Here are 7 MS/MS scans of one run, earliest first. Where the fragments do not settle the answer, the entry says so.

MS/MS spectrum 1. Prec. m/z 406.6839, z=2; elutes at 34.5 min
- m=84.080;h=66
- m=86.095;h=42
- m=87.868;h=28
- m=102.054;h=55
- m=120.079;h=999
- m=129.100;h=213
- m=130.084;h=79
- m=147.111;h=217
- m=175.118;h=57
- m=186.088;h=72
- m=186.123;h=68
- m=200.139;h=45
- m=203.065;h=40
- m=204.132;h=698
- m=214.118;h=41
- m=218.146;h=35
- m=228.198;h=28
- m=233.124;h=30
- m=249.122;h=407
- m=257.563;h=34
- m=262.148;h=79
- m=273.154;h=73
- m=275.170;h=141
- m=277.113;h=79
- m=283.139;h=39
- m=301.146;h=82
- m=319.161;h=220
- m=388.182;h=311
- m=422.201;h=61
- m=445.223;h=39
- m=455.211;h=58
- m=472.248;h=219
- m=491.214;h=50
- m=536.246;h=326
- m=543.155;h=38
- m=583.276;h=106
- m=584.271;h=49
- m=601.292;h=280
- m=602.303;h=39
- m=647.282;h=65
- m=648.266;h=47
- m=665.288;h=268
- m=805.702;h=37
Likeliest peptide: FENM(ox)GAK
Certainty: confident
Modifications: oxidation on M4
Order taken from the database: none
Interpreted peaks: 84.080 [imm. K-NH3], 102.054 [imm. E], 120.079 [imm. F], 129.100 [y1-H2O], 130.084 [y1-NH3], 147.111 [y1], 200.139 [y2-H2O], 218.146 [y2], 249.122 [a2], 275.170 [y3], 277.113 [b2], 422.201 [y4], 472.248 [y5-CH4SO], 536.246 [y5], 647.282 [y6-H2O], 648.266 [y6-NH3], 665.288 [y6]

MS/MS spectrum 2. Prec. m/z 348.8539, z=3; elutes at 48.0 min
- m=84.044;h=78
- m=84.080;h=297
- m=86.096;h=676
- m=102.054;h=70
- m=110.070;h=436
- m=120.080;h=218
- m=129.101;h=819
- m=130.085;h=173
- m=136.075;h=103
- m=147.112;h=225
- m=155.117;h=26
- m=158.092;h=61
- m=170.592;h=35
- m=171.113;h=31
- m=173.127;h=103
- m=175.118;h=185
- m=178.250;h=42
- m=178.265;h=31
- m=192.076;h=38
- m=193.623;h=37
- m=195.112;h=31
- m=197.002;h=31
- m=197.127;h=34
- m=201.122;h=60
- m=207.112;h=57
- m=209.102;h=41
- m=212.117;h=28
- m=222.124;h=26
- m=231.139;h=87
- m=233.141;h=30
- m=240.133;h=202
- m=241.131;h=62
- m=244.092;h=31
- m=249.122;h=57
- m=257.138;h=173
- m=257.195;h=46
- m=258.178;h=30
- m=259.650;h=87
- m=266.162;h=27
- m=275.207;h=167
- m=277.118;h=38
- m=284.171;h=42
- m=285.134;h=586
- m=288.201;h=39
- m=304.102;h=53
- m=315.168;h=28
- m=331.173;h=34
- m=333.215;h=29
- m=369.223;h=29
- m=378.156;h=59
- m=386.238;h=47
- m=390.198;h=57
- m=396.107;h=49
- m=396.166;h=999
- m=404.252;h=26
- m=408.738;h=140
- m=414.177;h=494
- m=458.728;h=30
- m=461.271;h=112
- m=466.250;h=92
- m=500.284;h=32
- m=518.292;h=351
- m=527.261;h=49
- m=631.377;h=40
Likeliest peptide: HFELGGEKK
Certainty: confident
Modifications: none
Order taken from the database: H1-F2
Interpreted peaks: 84.044 [imm. E-H2O], 84.080 [imm. K-NH3], 86.096 [imm. L/I], 102.054 [imm. E], 110.070 [imm. H], 120.080 [imm. F], 129.101 [y1-H2O], 130.085 [y1-NH3], 147.112 [y1], 171.113 [internal-LG], 193.623 [y3-H2O^2], 231.139 [y4^2], 244.092 [internal-GGE], 249.122 [internal-FE-CO], 257.138 [a2], 257.195 [y2-H2O], 258.178 [y2-NH3], 259.650 [y5^2], 275.207 [y2], 277.118 [internal-FE], 285.134 [b2], 315.168 [internal-GEK], 386.238 [y3-H2O], 396.166 [b3-H2O], 404.252 [y3], 414.177 [b3], 461.271 [y4], 500.284 [y5-H2O], 518.292 [y5], 527.261 [b4], 631.377 [y6]

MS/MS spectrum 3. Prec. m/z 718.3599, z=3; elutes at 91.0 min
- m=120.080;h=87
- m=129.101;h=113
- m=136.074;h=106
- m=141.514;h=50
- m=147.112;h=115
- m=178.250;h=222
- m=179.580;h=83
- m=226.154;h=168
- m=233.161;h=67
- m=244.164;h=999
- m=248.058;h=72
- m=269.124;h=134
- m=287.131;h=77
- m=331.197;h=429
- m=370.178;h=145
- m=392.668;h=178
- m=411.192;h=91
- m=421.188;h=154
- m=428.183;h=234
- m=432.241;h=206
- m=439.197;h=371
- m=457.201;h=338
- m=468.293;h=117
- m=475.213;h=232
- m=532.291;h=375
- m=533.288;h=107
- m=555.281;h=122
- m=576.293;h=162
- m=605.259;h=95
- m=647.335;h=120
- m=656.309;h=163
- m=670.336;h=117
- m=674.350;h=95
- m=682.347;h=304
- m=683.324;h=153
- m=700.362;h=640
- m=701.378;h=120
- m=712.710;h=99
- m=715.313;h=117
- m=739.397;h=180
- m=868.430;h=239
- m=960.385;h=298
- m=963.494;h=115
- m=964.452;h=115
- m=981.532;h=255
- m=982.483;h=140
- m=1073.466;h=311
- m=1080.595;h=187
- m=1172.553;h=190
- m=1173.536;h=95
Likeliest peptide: RADEENC[+71.0371]AIVLEAIAEHAK
Certainty: probable
Interpreted peaks: 129.101 [y1-H2O], 147.112 [y1], 532.291 [y10-NH3^2], 555.281 [y5], 715.313 [b6], 739.397 [y7], 960.385 [b8], 981.532 [y9], 1073.466 [b9], 1080.595 [y10], 1172.553 [b10]

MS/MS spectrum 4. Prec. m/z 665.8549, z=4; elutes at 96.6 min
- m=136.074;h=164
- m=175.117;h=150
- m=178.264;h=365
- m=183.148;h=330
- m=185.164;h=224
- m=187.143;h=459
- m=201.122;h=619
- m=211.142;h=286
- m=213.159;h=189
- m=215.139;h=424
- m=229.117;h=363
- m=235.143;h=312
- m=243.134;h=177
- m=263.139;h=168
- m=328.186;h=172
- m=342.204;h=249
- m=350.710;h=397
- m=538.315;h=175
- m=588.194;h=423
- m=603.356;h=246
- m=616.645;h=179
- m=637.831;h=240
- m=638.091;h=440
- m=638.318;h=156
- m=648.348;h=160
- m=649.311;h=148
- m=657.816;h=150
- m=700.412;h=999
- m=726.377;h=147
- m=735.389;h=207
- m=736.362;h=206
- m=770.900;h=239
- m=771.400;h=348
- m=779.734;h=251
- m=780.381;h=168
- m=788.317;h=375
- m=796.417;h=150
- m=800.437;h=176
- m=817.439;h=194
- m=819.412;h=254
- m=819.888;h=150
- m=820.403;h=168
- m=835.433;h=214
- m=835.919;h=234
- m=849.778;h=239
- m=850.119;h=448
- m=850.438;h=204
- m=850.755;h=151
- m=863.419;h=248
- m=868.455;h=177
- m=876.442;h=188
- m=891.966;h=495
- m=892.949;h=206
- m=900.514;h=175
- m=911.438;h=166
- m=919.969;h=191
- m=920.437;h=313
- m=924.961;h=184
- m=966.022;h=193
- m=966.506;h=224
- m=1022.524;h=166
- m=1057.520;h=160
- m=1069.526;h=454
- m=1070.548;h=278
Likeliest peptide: IPIGYWHVEDGKHLDSLPFAPLR
Certainty: probable
Modifications: none
Order taken from the database: G4-W6, H7-V8, E9-D15, F19-L22
Interpreted peaks: 136.074 [imm. Y], 175.117 [y1], 183.148 [a2], 211.142 [b2], 342.204 [y6-NH3^2], 350.710 [y6^2], 603.356 [y5], 616.645 [b16^3], 700.412 [y6], 779.734 [y20^3], 817.439 [y21^3], 849.778 [y22^3], 850.119 [y22^3 iso1], 900.514 [y8], 966.022 [y17^2], 966.506 [b8]

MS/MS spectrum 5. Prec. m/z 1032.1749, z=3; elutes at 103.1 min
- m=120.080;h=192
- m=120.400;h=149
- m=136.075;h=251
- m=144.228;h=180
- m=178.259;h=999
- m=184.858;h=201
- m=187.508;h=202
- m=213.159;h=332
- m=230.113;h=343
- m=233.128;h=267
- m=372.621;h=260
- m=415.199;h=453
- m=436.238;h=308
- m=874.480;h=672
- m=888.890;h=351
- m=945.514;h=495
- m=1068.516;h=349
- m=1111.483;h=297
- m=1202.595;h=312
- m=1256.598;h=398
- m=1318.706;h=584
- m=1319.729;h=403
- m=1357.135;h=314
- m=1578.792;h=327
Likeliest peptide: YPFEDGVTMAHGIVGSDPYLAPEVITSTK
Certainty: possible
Interpreted peaks: 120.080 [imm. F], 136.075 [imm. Y], 233.128 [a2], 436.238 [y4], 874.480 [y8], 888.890 [b17^2], 945.514 [y9], 1111.483 [b10], 1318.706 [y12]

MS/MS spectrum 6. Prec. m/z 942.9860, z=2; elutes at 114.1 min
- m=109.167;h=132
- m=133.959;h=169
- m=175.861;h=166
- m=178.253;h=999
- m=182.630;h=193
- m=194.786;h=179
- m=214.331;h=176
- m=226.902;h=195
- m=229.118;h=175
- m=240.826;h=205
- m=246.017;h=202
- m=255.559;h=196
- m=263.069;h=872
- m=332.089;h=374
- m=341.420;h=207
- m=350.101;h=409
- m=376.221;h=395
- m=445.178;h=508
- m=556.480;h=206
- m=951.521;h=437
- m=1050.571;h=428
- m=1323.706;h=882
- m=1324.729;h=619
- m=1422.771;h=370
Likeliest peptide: M(ox)DSLVSSVVSLFEVATGK
Certainty: probable
Modifications: oxidation on M1
Order taken from the database: M1-D2, S6-V8, S10-V14, A15-K18
Interpreted peaks: 229.118 [internal-EV], 263.069 [b2], 332.089 [b3-H2O], 350.101 [b3], 376.221 [y4], 445.178 [b4-H2O], 951.521 [y9], 1050.571 [y10], 1323.706 [y13], 1422.771 [y14]

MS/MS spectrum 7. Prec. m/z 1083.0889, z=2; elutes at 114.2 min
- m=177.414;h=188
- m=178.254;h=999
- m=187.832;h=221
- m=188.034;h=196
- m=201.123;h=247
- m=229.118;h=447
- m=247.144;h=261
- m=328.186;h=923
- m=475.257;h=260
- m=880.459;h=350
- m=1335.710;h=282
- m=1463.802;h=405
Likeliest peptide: DIVFVQQTGLALAAAEFLMK
Certainty: probable
Modifications: none
Order taken from the database: D1-I2, V5-Q6, T8-L12, A13-K20
Interpreted peaks: 201.123 [a2], 229.118 [b2], 247.144 [internal-VF], 328.186 [b3], 475.257 [b4], 880.459 [y8], 1335.710 [y13], 1463.802 [y14]

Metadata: Sample details: organism: Saccharomyces cerevisiae. The enzyme used for digestion was trypsin. Fragmentation = HCD.